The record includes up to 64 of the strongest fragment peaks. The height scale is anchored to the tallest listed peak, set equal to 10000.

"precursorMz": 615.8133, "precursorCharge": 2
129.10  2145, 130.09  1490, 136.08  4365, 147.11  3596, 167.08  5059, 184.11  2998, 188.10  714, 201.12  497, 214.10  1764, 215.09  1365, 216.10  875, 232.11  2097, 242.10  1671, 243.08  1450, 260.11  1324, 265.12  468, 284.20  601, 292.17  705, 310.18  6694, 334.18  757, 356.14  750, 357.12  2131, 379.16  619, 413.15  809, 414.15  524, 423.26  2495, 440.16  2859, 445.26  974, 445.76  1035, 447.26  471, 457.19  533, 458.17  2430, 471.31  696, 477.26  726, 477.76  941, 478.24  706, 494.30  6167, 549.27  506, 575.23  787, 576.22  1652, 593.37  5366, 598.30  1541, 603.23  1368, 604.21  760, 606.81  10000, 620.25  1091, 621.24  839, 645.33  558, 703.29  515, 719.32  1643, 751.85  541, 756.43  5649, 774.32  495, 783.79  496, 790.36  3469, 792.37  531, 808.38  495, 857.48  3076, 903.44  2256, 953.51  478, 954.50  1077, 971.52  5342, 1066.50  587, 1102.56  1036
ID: QMNTYVALYK (confident)
Formula: C56H87N13O16S; Calculated monoisotopic mass: 1229.6114 Da; Mass error: +0.5 ppm; Matched intensity: 75%; Cleavages seen: 9 of 9; Organism: Homo sapiens; Neutral mass: 1229.612 Da; Order not shown by the fragments: none
Assignments:
129.10  2145 <y1-H2O>, 130.09  1490 <y1-NH3>, 136.08  4365 <Y immonium>, 147.11  3596 <y1>, 167.08  5059 <?>, 184.11  2998 <?>, 188.10  714 <NT-CO internal>, 201.12  497 <?>, 214.10  1764 <?>, 215.09  1365 <?>, 216.10  875 <NT internal>, 232.11  2097 <a2>, 242.10  1671 <b2-H2O>, 243.08  1450 <b2-NH3>, 260.11  1324 <b2>, 265.12  468 <TY internal>, 284.20  601 <VAL internal>, 292.17  705 <y2-H2O>, 310.18  6694 <y2>, 334.18  757 <YVA internal>, 356.14  750 <b3-H2O>, 357.12  2131 <b3-NH3>, 379.16  619 <NTY internal>, 413.15  809 <?>, 414.15  524 <?>, 423.26  2495 <y3>, 440.16  2859 <?>, 445.26  974 <?>, 445.76  1035 <?>, 447.26  471 <YVAL internal>, 457.19  533 <b4-H2O>, 458.17  2430 <b4-NH3>, 471.31  696 <?>, 477.26  726 <y8-H2O^2>, 477.76  941 <y8-NH3^2>, 478.24  706 <?>, 494.30  6167 <y4>, 549.27  506 <?>, 575.23  787 <?>, 576.22  1652 <?>, 593.37  5366 <y5>, 598.30  1541 <?>, 603.23  1368 <?>, 604.21  760 <?>, 606.81  10000 <parent-H2O^2>, 620.25  1091 <b5-H2O>, 621.24  839 <b5-NH3>, 645.33  558 <?>, 703.29  515 <?>, 719.32  1643 <b6-H2O>, 751.85  541 <?>, 756.43  5649 <y6>, 774.32  495 <?>, 783.79  496 <?>, 790.36  3469 <b7-H2O>, 792.37  531 <?>, 808.38  495 <?>, 857.48  3076 <y7>, 903.44  2256 <b8-H2O>, 953.51  478 <y8-H2O>, 954.50  1077 <y8-NH3>, 971.52  5342 <y8>, 1066.50  587 <b9-H2O>, 1102.56  1036 <y9>

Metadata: Taxon: Homo sapiens. The method of fragmentation was HCD.